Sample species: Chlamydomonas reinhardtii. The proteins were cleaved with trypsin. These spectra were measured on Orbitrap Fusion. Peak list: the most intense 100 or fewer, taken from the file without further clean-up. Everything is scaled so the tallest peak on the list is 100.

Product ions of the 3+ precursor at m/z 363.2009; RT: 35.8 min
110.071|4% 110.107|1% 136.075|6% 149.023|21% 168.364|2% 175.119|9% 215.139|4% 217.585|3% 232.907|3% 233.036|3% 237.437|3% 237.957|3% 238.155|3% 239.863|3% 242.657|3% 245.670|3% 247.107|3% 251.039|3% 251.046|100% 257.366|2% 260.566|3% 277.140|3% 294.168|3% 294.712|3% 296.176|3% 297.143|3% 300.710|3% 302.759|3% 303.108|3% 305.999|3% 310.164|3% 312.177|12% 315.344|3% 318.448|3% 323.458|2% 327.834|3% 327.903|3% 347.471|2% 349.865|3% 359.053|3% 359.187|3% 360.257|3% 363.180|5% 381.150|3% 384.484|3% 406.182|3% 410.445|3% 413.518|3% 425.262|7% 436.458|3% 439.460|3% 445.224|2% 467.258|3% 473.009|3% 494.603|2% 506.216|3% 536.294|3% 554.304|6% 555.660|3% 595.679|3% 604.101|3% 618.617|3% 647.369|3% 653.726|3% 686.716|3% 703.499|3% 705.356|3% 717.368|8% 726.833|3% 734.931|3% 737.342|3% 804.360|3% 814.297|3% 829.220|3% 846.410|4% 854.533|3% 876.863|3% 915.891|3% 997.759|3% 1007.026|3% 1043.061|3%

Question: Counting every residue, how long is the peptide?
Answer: Its length is 8 residues.

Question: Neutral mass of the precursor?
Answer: By the relation M = (m/z − 1.00728) × 3, M is 1086.581 Da.

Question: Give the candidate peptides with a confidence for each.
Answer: KLEYEIHR - 0.99

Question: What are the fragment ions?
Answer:
imm(H)	110.071
imm(Y)	136.075
y1	175.119
y2-18	294.168
y2	312.177
y5^2	359.187
y3	425.262
y4-18	536.294
y4	554.304
y5	717.368
y6	846.410

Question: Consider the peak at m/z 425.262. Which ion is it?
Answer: m/z 425.262 is assigned as y3, that is, the last 3 residues (IHR), charge 1+.

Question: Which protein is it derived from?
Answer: AP complex subunit sigma (CHLRE_07g324600v5, A8I7J8), residues 30 to 37.

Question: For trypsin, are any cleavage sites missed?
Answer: Missed cleavages: 1; C-terminal to K1.

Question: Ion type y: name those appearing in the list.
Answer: y1, y2, y3, y4, y5 and y6.